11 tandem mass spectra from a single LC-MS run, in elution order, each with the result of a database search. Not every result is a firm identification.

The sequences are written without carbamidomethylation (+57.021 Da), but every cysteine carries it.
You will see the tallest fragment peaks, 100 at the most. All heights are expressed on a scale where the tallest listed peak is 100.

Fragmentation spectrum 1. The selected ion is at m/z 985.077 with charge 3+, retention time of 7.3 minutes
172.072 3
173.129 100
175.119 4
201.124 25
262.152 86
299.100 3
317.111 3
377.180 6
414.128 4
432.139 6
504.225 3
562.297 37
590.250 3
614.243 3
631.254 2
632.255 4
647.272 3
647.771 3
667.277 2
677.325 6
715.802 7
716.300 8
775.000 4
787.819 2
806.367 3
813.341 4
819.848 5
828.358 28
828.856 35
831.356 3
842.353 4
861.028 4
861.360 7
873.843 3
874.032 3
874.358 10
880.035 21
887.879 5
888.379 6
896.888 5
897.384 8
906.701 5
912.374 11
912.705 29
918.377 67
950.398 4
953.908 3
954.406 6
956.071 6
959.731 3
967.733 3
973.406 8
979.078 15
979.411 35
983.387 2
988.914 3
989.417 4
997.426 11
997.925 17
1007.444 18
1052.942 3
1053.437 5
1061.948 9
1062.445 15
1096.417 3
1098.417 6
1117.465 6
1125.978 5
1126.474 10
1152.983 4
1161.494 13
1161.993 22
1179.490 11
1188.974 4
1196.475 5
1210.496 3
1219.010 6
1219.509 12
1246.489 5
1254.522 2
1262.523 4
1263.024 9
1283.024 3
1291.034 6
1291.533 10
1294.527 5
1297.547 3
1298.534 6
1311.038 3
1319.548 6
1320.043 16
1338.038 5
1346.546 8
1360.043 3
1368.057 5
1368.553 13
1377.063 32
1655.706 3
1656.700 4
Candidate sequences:
- SLN[Deamidated]GGSDAQESNHPQHNGDSNEDGKDSR - 60%
- SLNGGSDAQESNHPQHN[Deamidated]GDSNEDGKDSR - 15%
The site of the modification is ambiguous.
Matched peaks (top candidate): 172.072: int NG | 173.129: a(2) | 175.119: y(1) | 201.124: b(2) | 262.152: y(2) | 299.100: int DSN-H2O | 317.111: int DSN | 377.180: y(3) | 504.225: y(9)++ | 562.297: y(5) | 590.250: y(11)++ | 614.243: b(7)-H2O | 632.255: b(7) | 647.272: y(12)++ | 647.771: y(12)++ iso1 | 677.325: y(6) | 715.802: y(13)++ | 716.300: y(13)++ iso1 | 806.367: y(7) | 813.341: b(9)-H2O | 819.848: y(15)-NH3++ | 828.358: y(15)++ | 828.856: y(15)++ iso1 | 831.356: b(9) | 880.035: y(25)+++ | 887.879: b(17)++ | 888.379: y(16)-NH3++ | 896.888: y(16)++ | 897.384: y(16)++ iso1 | 918.377: y(26)+++ | 953.908: y(17)++ | 954.406: y(17)++ iso1 | 956.071: y(27)+++ | 979.078: p-H2O+++ | 979.411: p-NH3+++ | 988.914: y(18)-NH3++ | 989.417: y(18)-NH3++ iso1 | 997.426: y(18)++ | 997.925: y(18)++ iso1 | 1007.444: y(9) | 1052.942: y(19)-H2O++ | 1053.437: y(19)-NH3++ | 1061.948: y(19)++ | 1062.445: y(19)++ iso1 | 1117.465: y(20)-NH3++ | 1125.978: y(20)++ | 1126.474: y(20)++ iso1 | 1152.983: y(21)-NH3++ | 1161.494: y(21)++ | 1161.993: y(21)++ iso1 | 1179.490: y(11) | 1196.475: b(23)++ | 1210.496: y(22)-NH3++ | 1219.010: y(22)++ | 1219.509: y(22)++ iso1 | 1262.523: y(23)++ | 1263.024: y(23)++ iso1 | 1291.034: y(24)++ | 1291.533: y(24)++ iso1 | 1298.534: b(13) | 1311.038: y(25)-NH3++ | 1319.548: y(25)++ | 1320.043: y(25)++ iso1 | 1338.038: b(26)-NH3++ | 1346.546: b(26)++ | 1368.057: y(26)-H2O++ | 1368.553: y(26)-NH3++ | 1377.063: y(26)++ | 1655.706: y(15) | 1656.700: y(15) iso1

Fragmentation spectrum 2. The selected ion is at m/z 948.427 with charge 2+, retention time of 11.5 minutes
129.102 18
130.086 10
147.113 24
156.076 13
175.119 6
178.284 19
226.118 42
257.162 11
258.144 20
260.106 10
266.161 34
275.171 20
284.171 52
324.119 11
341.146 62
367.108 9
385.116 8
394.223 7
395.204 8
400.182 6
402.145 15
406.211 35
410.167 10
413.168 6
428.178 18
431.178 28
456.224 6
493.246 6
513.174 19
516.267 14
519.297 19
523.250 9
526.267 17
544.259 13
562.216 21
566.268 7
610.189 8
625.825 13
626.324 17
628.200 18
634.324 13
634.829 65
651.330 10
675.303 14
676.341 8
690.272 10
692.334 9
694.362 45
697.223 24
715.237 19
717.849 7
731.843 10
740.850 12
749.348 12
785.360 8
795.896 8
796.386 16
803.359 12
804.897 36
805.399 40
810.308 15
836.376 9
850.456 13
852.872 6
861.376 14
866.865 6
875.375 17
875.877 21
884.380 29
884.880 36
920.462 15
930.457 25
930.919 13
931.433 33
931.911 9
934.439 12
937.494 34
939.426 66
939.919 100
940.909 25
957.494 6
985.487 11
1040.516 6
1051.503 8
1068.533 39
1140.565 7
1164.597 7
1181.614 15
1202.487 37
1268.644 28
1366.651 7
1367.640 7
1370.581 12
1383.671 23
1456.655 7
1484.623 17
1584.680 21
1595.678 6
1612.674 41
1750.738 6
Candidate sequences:
- CGSPQ[Ammonia-loss]DSLMSRPANQHK - 45%
Matched peaks: 129.102: y(1)-H2O | 130.086: y(1)-NH3 | 147.113: y(1) | 266.161: y(2)-H2O | 284.171: y(2) | 324.119: int PQ[Ammonia-loss]D | 395.204: y(3)-NH3 | 402.145: b(4) | 513.174: b(5) | 526.267: y(4) | 610.189: b(6)-H2O | 625.825: y(11)-H2O++ | 626.324: y(11)-NH3++ | 628.200: b(6) | 634.829: y(11)++ | 692.334: y(12)++ | 694.362: y(6) | 697.223: b(7)-H2O | 715.237: b(7) | 796.386: y(14)++ | 810.308: b(8)-H2O | 850.456: y(7) | 866.865: b(16)-NH3++ | 875.375: b(16)++ | 875.877: b(16)++ iso1 | 920.462: y(8)-NH3 | 937.494: y(8) | 939.426: p-H2O++ | 939.919: p-NH3++ | 1051.503: y(9)-NH3 | 1068.533: y(9) | 1164.597: y(10)-NH3 | 1181.614: y(10) | 1202.487: b(11) | 1268.644: y(11) | 1366.651: y(12)-NH3 | 1370.581: b(13) | 1383.671: y(12) | 1484.623: b(14) | 1584.680: a(15) | 1595.678: b(15)-NH3 | 1612.674: b(15)

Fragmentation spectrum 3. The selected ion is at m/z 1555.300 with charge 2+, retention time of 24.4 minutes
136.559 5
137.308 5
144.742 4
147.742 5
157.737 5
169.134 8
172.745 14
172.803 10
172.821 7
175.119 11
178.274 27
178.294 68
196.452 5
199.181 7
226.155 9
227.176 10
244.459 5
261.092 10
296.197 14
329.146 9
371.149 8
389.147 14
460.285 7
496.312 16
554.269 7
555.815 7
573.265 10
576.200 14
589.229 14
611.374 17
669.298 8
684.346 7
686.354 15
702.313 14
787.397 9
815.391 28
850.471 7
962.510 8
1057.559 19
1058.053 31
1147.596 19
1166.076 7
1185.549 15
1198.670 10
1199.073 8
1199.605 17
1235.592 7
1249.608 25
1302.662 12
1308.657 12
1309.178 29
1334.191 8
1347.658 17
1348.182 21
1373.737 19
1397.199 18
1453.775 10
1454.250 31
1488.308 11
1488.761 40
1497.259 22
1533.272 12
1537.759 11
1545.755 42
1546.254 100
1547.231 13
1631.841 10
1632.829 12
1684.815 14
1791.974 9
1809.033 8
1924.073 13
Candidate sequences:
- LIMEQAEPEGSPGKSTSLYQLHTPVVLSP selected as M+1 - 90%
Matched peaks: 199.181: a(2) | 227.176: b(2) | 296.197: int PVV | 329.146: int EQA | 389.147: int MEQ | 496.312: y(5)-H2O | 611.374: y(6) | 686.354: b(6) | 787.397: a(7) | 815.391: b(7) | 962.510: y(18)++ | 1147.596: y(22)++ | 1185.549: b(11) | 1199.073: b(22)++ | 1249.608: b(23)++ | 1302.662: y(25)-H2O++ | 1347.658: b(25)++ | 1397.199: b(26)++ | 1453.775: b(27)++ | 1488.761: b(28)-NH3++ | 1497.259: b(28)++ | 1545.755: p-H2O++ | 1546.254: p-NH3++ | 1924.073: y(18)

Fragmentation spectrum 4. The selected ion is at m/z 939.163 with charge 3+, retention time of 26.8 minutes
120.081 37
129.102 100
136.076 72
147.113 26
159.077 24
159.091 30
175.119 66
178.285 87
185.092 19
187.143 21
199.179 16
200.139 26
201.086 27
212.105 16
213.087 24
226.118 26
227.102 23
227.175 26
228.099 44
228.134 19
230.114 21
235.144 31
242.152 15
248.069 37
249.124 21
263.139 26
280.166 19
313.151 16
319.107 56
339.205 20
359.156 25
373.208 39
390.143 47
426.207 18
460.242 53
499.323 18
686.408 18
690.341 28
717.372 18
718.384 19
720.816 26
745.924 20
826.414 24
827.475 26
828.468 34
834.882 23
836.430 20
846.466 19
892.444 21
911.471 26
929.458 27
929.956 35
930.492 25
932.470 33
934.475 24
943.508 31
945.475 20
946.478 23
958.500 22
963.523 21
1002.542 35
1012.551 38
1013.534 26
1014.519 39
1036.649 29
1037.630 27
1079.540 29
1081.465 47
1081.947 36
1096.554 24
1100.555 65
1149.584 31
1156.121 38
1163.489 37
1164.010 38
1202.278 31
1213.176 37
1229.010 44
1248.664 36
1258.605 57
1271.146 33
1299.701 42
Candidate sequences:
- SCAAIAELLQQSKNPSISQTLLSPEK selected as M+2 - 85%
Matched peaks: 129.102: y(1)-H2O | 147.113: y(1) | 248.069: b(2) | 319.107: b(3) | 373.208: y(3) | 390.143: b(4) | 460.242: y(4) | 686.408: y(6) | 911.471: b(9)-H2O | 934.475: y(17)-NH3++ | 1002.542: y(9) | 1156.121: y(21)++ | 1299.701: y(12)

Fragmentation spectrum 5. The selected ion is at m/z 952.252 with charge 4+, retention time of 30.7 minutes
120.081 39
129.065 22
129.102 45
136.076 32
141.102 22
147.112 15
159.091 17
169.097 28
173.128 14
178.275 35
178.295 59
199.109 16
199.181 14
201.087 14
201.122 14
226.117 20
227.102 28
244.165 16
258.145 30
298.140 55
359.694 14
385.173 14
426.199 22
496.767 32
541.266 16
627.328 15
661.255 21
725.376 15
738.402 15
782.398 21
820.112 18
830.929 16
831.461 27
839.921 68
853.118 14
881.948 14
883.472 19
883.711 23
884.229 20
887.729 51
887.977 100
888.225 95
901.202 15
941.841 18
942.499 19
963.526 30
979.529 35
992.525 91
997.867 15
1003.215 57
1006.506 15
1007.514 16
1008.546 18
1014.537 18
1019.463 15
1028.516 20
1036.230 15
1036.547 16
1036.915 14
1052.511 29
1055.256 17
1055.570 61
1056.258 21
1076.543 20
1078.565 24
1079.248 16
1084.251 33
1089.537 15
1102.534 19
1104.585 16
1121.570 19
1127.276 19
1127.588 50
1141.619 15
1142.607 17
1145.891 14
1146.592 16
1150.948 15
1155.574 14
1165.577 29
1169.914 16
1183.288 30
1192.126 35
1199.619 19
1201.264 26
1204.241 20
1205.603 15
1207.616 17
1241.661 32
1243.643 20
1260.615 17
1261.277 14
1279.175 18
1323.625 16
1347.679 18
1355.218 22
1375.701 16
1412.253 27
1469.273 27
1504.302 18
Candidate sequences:
- GAEPAESGVALNNLVTLIRHPSELMNVPLHQQQNK selected as M+1 - 98%
Matched peaks: 129.065: b(2) | 129.102: y(1)-H2O | 147.112: y(1) | 298.140: int AEP | 385.173: int PAES | 426.199: b(5) | 496.767: y(8)++ | 725.376: y(12)++ | 782.398: y(6) | 881.948: y(15)++ | 887.729: y(32)++++ | 887.977: y(32)++++ iso1 | 888.225: y(32)++++ iso2 | 941.841: y(24)+++ | 979.529: y(25)+++ | 992.525: y(8) | 1003.215: y(26)+++ | 1008.546: b(29)+++ | 1028.516: y(17)++ | 1036.230: y(27)+++ | 1055.256: y(28)+++ | 1076.543: y(18)-NH3++ | 1084.251: y(29)+++ | 1127.276: y(30)+++ | 1141.619: y(19)++ | 1150.948: y(31)+++ | 1183.288: y(32)+++ | 1192.126: y(20)++ | 1241.661: y(21)++ | 1355.218: y(23)++ | 1412.253: y(24)++ | 1504.302: y(26)++

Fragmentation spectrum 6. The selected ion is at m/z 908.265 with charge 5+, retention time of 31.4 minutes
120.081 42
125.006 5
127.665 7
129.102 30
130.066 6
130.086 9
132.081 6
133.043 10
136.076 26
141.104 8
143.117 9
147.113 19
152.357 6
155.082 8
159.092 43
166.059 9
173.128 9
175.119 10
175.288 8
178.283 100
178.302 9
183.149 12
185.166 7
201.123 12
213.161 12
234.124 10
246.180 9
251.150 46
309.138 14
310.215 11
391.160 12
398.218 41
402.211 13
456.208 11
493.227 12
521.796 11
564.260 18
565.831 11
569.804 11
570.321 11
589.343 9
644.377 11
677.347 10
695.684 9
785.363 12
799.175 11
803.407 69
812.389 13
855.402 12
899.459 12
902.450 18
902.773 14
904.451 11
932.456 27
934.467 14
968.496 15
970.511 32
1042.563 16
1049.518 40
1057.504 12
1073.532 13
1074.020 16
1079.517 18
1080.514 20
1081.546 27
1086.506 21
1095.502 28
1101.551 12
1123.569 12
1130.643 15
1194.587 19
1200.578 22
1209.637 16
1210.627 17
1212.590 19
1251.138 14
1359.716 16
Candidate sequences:
- IHFPLVTYAPIISAEKAYHEQLSVAEITSSCFEPNSQMVK selected as M+2 - 85%
Matched peaks: 120.081: immonium F | 129.102: y(1)-H2O | 130.086: y(1)-NH3 | 133.043: immonium C(cam) | 136.076: immonium Y | 147.113: y(1) | 246.180: y(2) | 251.150: b(2) | 310.215: int PLV | 398.218: b(3) | 402.211: y(7)++ | 521.796: b(9)++ | 570.321: b(10)++ | 803.407: y(7) | 904.451: p-NH3^5 | 932.456: y(8) | 1042.563: b(9) | 1057.504: y(28)+++ | 1079.517: y(9) | 1080.514: y(9) iso1

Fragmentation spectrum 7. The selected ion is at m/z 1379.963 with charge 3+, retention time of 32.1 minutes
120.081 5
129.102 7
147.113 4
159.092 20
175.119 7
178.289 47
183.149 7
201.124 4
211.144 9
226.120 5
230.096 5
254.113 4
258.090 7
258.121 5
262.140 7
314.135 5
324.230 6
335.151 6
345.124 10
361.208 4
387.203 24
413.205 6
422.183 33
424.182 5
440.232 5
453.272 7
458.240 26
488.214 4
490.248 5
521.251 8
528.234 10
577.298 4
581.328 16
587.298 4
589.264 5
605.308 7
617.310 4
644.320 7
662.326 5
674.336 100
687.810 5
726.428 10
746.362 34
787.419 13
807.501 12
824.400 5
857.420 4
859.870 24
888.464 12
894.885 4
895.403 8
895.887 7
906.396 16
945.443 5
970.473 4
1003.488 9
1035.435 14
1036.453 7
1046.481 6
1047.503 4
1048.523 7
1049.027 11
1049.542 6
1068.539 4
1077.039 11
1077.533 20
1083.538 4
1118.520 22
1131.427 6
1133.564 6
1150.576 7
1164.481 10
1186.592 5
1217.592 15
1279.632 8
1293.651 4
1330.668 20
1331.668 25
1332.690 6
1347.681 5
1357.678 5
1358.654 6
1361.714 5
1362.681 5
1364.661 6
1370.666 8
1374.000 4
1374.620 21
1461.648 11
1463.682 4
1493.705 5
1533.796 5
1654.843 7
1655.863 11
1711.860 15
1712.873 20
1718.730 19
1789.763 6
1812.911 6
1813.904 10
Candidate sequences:
- LIPLLEQPVTEDDSEEEFFDAPCSPLEECPQVSCR selected as M+2 - 90%
Matched peaks: 120.081: immonium F | 175.119: y(1) | 324.230: b(3) | 335.151: y(2) | 345.124: int PCS | 422.183: y(3) | 453.272: int PLLE | 521.251: y(4) | 581.328: int PLLEQ | 687.810: y(11)++ | 746.362: y(6) | 807.501: b(7) | 859.870: y(14)++ | 906.396: y(7) | 1035.435: y(8) | 1164.481: y(9) | 1374.620: y(11) | 1461.648: y(12) | 1718.730: y(14) | 1789.763: y(15)

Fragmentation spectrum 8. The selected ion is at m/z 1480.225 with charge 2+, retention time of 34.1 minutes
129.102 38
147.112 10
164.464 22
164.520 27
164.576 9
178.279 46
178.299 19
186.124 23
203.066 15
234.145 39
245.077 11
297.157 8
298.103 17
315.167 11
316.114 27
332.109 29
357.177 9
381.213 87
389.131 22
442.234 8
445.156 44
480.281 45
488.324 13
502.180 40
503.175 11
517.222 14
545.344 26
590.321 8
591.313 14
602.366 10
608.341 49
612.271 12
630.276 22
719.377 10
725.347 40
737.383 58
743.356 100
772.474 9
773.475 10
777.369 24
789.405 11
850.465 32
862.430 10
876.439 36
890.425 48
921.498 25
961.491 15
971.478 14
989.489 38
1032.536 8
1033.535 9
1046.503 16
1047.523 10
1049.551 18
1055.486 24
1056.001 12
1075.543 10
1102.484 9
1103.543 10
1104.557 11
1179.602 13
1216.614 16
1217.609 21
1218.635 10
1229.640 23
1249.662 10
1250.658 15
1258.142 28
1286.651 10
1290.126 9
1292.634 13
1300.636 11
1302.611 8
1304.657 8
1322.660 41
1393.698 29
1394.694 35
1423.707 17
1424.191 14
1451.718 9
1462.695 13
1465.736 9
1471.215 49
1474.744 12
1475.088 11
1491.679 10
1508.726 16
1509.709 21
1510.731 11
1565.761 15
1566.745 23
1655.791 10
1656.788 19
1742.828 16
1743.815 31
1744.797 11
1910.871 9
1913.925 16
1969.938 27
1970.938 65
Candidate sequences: no reliable match

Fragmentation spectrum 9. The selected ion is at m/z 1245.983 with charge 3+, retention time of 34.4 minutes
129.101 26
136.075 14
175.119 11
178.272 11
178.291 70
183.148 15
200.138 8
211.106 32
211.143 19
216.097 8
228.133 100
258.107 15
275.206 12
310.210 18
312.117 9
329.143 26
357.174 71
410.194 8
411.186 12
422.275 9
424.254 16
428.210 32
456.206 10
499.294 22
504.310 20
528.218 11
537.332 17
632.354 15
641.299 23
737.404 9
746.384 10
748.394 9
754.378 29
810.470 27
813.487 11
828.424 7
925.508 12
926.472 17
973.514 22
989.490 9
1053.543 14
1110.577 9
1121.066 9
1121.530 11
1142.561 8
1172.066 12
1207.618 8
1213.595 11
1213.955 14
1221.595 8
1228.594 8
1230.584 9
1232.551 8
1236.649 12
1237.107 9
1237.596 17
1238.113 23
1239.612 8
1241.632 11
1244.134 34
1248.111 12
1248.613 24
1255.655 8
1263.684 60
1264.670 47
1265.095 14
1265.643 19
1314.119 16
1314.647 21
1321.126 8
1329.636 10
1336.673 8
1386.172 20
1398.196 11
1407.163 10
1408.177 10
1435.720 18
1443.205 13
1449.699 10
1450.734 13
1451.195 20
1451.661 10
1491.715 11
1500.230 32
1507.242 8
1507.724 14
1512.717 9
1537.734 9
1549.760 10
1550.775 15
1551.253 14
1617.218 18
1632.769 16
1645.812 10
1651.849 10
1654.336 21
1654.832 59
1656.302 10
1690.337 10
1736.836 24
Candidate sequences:
- VQEAPLVN[Deamidated]ILYSSSQLNDLSQGDPIQDQFLFKK - 65%
- VQEAPLVNILYSSSQLNDLSQGDPIQDQFLFKK selected as M+1 - 20%
Either deamidation, or the instrument picked a heavier isotope.
Matched peaks (top candidate): 129.101: y(1)-H2O | 136.075: immonium Y | 200.138: a(2) | 211.106: b(2)-NH3 | 228.133: b(2) | 275.206: y(2) | 310.210: int PLV | 329.143: int QEA | 357.174: b(3) | 410.194: b(4)-H2O | 411.186: b(4)-NH3 | 422.275: y(3) | 428.210: b(4) | 632.354: y(10)++ | 737.404: b(7) | 810.470: y(6) | 925.508: y(7) | 1053.543: y(18)++ | 1239.612: y(22)-NH3++ | 1248.111: y(22)++ | 1248.613: y(22)++ iso1 | 1263.684: y(10) | 1321.126: y(23)-NH3++ | 1329.636: y(23)++ | 1386.172: y(24)++ | 1435.720: y(12) | 1491.715: y(26)-NH3++ | 1500.230: y(26)++ | 1549.760: y(27)++ | 1645.812: y(29)-H2O++ | 1654.832: y(29)++ | 1690.337: y(30)++

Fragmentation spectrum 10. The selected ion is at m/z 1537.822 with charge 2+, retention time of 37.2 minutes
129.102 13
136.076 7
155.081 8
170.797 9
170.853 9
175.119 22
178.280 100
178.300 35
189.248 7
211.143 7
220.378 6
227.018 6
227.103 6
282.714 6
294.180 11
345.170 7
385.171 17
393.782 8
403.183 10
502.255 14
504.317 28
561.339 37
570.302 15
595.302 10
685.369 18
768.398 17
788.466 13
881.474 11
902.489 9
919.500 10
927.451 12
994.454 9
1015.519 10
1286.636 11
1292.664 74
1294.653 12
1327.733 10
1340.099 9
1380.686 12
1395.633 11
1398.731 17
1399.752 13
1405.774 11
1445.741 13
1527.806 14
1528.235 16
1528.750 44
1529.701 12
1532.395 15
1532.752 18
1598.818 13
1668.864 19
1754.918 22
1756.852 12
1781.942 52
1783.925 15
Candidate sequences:
- LAPSRQDIFQEQLAAIPEFMNLGPLFK selected as M+1 - 90%
Matched peaks: 129.102: y(1)-H2O | 294.180: y(2) | 504.317: y(4) | 561.339: y(5) | 768.398: b(7) | 788.466: y(7) | 881.474: b(8) | 902.489: y(8)-NH3 | 919.500: y(8) | 1292.664: y(11) | 1668.864: b(15) | 1781.942: b(16)

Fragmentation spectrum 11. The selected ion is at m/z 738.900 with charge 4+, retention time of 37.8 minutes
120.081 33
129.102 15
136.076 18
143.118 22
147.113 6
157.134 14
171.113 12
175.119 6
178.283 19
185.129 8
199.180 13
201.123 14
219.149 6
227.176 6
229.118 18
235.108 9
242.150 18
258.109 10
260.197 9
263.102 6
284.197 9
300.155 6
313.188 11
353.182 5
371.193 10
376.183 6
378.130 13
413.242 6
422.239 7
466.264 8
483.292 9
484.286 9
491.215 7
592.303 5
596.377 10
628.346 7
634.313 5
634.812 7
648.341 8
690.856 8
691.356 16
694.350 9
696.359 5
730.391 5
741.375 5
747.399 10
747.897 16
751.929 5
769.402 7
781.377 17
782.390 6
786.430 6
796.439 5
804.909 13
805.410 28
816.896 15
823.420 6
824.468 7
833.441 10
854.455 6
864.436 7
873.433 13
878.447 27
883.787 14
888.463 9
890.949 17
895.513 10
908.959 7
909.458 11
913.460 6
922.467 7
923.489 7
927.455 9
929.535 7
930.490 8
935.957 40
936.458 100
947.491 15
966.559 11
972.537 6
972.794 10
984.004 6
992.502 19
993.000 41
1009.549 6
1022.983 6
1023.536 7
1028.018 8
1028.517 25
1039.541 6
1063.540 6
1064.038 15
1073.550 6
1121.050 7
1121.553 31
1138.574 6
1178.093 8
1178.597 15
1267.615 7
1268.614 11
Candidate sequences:
- GLIQALLDAAIDFDLLEDEESKKFQK selected as M+3 - 90%
Matched peaks: 120.081: immonium F | 129.102: y(1)-H2O | 143.118: a(2) | 147.113: y(1) | 171.113: b(2) | 258.109: int DAA | 284.197: b(3) | 300.155: int LDA | 313.188: int IQA | 371.193: int LDAA | 378.130: int DFD | 413.242: int ALLD | 422.239: y(3) | 466.264: b(5)-NH3 | 483.292: b(5) | 491.215: int IDFD | 596.377: b(6) | 634.313: y(10)++ | 634.812: y(10)++ iso1 | 690.856: y(11)++ | 691.356: y(11)++ iso1 | 747.399: y(12)++ | 747.897: y(12)++ iso1 | 804.909: y(13)++ | 805.410: y(13)++ iso1 | 878.447: y(14)++ | 935.957: y(15)++ | 936.458: y(15)++ iso1 | 966.559: b(10) | 992.502: y(16)++ | 993.000: y(16)++ iso1 | 1028.018: y(17)++ | 1028.517: y(17)++ iso1 | 1063.540: y(18)++ | 1064.038: y(18)++ iso1 | 1121.050: y(19)++ | 1121.553: y(9)-NH3 | 1138.574: y(9) | 1267.615: y(10) | 1268.614: y(10) iso1

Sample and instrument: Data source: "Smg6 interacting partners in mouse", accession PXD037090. The sample originates from Mus musculus. Adult mouse testis lysate in nondenaturing buffer; IP with anti-SMG6, anti-SMG7 or rabbit IgG on Dynabeads Protein G; washed; nanoLC (C18, 30 min gradient) Orbitrap MS with HCD data-dependent acquisition. Recorded for this sample: material: chromatoid body from testis; genotype: control (Smg6 floxed, Ngn3-Cre negative); extract: DDX4 immunoprecipitation (chromatoid body isolation). Protease: trypsin. The spectra come from LTQ Orbitrap Elite, and fragmentation was by HCD.